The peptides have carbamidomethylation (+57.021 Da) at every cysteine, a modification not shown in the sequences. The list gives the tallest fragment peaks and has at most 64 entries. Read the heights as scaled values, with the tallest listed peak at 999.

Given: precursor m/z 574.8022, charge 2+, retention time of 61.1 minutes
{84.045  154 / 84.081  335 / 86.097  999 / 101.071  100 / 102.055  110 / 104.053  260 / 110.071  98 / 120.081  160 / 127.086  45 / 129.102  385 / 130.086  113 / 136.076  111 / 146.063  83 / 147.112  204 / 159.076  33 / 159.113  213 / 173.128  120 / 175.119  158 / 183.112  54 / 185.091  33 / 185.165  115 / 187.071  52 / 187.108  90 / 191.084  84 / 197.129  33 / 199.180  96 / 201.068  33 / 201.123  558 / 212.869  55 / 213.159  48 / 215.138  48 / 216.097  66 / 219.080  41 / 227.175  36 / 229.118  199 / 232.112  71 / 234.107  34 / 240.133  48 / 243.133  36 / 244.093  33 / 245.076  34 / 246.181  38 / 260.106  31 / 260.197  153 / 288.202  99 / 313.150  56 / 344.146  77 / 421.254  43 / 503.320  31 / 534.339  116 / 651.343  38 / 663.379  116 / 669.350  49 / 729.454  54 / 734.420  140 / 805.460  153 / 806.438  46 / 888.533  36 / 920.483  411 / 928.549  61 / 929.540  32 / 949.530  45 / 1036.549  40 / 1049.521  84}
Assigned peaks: 175.119 -> y1 | 421.254 -> y3 | 534.339 -> y4 | 663.379 -> y5 | 734.420 -> y6 | 805.460 -> y7 | 920.483 -> y8 | 1049.521 -> y9 | 229.118 -> b2 | 344.146 -> b3 | 201.123 -> a2 | 159.076 -> internal-DA-CO | 187.071 -> internal-DA | 215.138 -> internal-EL-CO | 243.133 -> internal-EL | 245.076 -> internal-ED | 84.045 -> imm(E-H2O) | 86.097 -> imm(L/I) | 102.055 -> imm(E) | 120.081 -> imm(F)
Interpretation: VEDAAELFVR
ID confidence: very strong, 99%
Next best: -
Modifications: none
Formula: C51H81N13O17
Precursor mass error: +2.2 ppm
Explained intensity: 49%
Bond coverage: 8 of 9
Taxon: Dreissena polymorpha
Order taken from the database: F8-V9

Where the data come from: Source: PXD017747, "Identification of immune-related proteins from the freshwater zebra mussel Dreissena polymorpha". The origin of the sample is Dreissena polymorpha. enzyme=trypsin. What were the spectra measured on? Q Exactive HF.